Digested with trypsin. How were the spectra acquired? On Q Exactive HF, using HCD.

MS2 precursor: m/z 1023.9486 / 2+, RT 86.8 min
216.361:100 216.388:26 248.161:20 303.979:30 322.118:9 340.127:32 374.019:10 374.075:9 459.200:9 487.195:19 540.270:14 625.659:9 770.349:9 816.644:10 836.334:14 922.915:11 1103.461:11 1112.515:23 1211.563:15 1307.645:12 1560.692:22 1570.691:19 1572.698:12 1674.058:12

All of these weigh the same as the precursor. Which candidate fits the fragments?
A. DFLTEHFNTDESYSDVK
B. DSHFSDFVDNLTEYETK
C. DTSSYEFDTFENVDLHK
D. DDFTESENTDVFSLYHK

Candidate B.

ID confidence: 99%
Matched peaks: y2 at 248.161; b3-H2O at 322.118; b3 at 340.127; b8-H2O(2+) at 459.200; b4 at 487.195; y4 at 540.270; y6 at 770.349; b7 at 836.334; y15(2+) at 922.915; y9 at 1112.515; y10 at 1211.563; y13 at 1560.692